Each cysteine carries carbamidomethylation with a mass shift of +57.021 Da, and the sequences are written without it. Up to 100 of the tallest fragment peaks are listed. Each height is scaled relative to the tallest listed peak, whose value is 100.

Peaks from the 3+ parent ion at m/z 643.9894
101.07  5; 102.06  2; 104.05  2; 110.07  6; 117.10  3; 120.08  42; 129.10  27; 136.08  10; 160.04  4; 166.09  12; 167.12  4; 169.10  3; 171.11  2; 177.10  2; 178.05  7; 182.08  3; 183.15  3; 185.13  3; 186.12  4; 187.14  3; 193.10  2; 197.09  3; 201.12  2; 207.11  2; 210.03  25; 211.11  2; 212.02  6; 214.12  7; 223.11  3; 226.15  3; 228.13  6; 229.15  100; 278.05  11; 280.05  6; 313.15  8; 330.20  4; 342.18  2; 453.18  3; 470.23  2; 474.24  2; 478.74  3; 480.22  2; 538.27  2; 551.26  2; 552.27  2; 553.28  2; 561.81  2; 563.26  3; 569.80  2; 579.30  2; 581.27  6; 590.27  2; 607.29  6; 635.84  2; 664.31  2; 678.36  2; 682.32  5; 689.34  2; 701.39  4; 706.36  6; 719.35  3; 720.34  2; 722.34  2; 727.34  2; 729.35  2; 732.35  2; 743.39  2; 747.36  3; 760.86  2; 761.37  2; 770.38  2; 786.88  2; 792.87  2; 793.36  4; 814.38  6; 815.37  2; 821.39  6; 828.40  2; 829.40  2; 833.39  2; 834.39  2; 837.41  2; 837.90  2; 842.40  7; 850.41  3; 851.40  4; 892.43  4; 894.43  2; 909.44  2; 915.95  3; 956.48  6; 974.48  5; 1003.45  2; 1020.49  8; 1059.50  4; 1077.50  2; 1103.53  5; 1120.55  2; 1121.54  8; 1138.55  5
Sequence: VNQGAHVDAQTKMGYTPL (confidence 99%)
Molecular formula: C83H132N24O27S; Calculated mass: 1928.9414 Da; Precursor error: +2.5 ppm; Matched intensity: 42%; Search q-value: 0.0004; Species: Homo sapiens; Precursor neutral mass: 1928.946 Da; Residues the ladder does not order: G4-A5, K12-G14, P17-L18
Marked peaks:
- imm(Q), 101.07
- imm(M), 104.05
- imm(H), 110.07
- imm(Y), 136.08
- a2, 186.12
- b2-NH3, 197.09
- b2, 214.12
- y2, 229.15
- y3, 330.20
- b3, 342.18
- b5, 470.23
- internal KMGY, 480.22
- b11-H2O++, 552.27
- a6, 579.30
- b6-NH3, 590.27
- b6, 607.29
- b13-NH3++, 682.32
- b7-NH3, 689.34
- b7, 706.36
- b14++, 719.35
- y13-NH3++, 722.34
- b8, 821.39
- b16-H2O++, 842.40
- y16-NH3++, 850.41
- b16++, 851.40
- b9, 892.43
- y17++, 915.95
- b10-NH3, 1003.45
- b10, 1020.49
- b11-H2O, 1103.53
- b11, 1121.54

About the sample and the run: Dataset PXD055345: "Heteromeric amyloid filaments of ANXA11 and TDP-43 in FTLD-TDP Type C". The sample material stems from Homo sapiens. Experimental condition: material: prefrontal cortex, sarkosyl-insoluble filament extract; clinical group: FTLD-TDP type C; extract: sarkosyl-insoluble, chymotrypsin digest; fraction: 3. The proteins had been digested by chymotrypsin. Mass spectrometer Q Exactive Plus, fragmentation HCD.